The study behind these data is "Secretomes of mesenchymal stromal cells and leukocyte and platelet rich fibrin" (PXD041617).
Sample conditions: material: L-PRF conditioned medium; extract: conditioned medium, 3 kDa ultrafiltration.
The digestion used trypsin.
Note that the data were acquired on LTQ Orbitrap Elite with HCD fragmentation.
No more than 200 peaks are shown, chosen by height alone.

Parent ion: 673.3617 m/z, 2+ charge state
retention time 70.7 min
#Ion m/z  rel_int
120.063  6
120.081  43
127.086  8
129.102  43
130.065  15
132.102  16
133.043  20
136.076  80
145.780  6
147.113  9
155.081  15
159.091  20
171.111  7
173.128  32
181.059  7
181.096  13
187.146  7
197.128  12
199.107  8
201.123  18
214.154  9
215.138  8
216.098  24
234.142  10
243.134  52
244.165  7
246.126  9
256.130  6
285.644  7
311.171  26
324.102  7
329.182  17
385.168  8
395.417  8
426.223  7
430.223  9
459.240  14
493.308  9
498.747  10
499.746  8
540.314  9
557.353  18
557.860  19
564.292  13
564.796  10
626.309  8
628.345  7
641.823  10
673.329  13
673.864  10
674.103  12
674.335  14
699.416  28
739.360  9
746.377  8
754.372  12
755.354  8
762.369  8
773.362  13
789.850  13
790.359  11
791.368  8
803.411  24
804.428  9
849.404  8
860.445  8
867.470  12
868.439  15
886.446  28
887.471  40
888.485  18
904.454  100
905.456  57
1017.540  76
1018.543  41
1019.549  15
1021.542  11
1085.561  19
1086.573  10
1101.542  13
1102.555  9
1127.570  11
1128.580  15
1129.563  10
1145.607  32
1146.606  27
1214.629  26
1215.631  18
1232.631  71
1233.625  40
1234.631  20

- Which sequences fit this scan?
  ISQLTRMGPTEL
Match probability: 0.99
Could also be: n/a

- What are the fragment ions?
  int. GP-28: 127.086
y1: 132.102
int. GP: 155.081
int. PT-28: 171.111
a2: 173.128
int. PT-18: 181.096
int. LT-28: 187.146
int. LT-18: 197.128
int. PT: 199.107
b2: 201.123
int. LT: 215.138
int. SQ: 216.098
y2-18: 243.134
int. GPT: 256.130
b3-18: 311.171
b3: 329.182
y4: 459.240
y10-18^2+: 564.292
y10-18^2+ iso1: 564.796
b6: 699.416
y7: 803.411
y8-18: 886.446
b8: 887.471
y8: 904.454
y8 iso1: 905.456
y9: 1017.540
y9 iso1: 1018.543
y9 iso2: 1019.549
y10-17: 1128.580
y10: 1145.607
y10 iso1: 1146.606
b11: 1214.629
b11 iso1: 1215.631
y11: 1232.631
y11 iso1: 1233.625
y11 iso2: 1234.631

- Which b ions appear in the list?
  b2, b3, b6, b8 and b11.